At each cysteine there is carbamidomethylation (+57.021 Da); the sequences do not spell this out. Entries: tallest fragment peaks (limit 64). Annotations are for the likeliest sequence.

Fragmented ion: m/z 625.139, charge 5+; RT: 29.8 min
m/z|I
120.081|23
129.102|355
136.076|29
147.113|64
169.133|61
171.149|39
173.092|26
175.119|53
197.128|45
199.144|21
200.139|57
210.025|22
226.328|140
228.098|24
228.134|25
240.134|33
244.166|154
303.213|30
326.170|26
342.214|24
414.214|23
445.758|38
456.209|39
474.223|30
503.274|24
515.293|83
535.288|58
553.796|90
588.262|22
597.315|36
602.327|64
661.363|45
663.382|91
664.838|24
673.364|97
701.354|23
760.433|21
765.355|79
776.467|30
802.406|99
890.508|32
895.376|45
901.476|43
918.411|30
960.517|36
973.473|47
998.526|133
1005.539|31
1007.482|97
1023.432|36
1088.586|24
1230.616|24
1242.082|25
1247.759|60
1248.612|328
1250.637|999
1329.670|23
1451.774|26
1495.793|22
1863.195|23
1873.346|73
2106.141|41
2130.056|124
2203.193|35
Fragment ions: 129.102 [y1-H2O], 998.526 [y9], 802.406 [y7], 673.364 [y6], 515.293 [y4], 147.113 [y1], 602.327 [y5], 535.288 [y10++], 661.363 [b18+++], 901.476 [y8], 2106.141 [b20-H2O], 456.209 [b4-H2O], 2203.193 [b21-H2O], 240.134 [internal AAP], 303.213 [y2], 474.223 [b4], 173.092 [b3++], 1451.774 [y14], 326.170 [internal PVE], 664.838 [b12-H2O++]
Top candidate: ESKEPTQKPSPHPVKPLTAAPVEASPDRK (0.90)
PTMs: none
Monoisotopic mass: 3120.6568 Da
Order not fixed by the main ion series: E1-K3, P5-K15, P16-T18, P26-D27

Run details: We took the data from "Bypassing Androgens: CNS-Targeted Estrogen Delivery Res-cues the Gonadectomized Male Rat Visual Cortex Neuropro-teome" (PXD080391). Source organism: Rattus norvegicus. Sample conditions: strain: Brown Norway; material: visual cortex; treatment: orchiectomy. The digest was prepared with trypsin. Measured on Orbitrap Exploris 480.